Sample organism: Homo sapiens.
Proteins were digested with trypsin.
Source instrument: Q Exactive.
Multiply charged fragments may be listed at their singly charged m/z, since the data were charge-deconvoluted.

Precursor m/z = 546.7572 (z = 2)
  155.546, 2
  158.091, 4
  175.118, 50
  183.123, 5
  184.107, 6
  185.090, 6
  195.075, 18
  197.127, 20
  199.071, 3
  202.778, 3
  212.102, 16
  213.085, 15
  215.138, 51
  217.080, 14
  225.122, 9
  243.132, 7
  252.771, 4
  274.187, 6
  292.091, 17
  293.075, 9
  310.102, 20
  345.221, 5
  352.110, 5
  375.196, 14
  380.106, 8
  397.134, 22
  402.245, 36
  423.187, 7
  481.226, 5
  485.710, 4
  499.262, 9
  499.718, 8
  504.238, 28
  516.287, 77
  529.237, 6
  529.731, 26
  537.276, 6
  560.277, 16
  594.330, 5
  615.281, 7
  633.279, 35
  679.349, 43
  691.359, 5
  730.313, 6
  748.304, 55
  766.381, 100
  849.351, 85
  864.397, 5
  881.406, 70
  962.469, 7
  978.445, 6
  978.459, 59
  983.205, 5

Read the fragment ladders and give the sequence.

The precursor has m/z 546.7572 and charge 2+, which gives a neutral mass of 1091.500 Da.

Reading from the C-terminal end, the y series starts at water plus a proton (19.018):
y1 175.118: +156.100 = R
y2 274.187: +99.069 = V
y3 345.221: +71.034 = A
y4 402.245: +57.024 = G
y5 516.287: +114.042 = N
y6 679.349: +163.062 = Y
y7 766.381: +87.032 = S
y8 881.406: +115.025 = D
y9 978.459: +97.053 = P
Intact peptide (MH+) less the final y ion: 114.05 = N

Peptide matched to the spectrum: NPDSYNGAVR, computed mass 1091.500 Da.

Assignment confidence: 99%
What each peak is: {"y1": 175.118, "y2": 274.187, "y3": 345.221, "y4": 402.245, "y5": 516.287, "y6": 679.349, "y7": 766.381, "y8": 881.406, "y9": 978.459, "b2": 212.102, "y1-NH3": 158.091, "y5-NH3": 499.262, "y9-NH3++": 481.226, "b2-NH3": 195.075, "b3-NH3": 310.102, "b4-NH3": 397.134, "a2": 184.107, "PD-CO internal": 185.090, "PD internal": 213.085}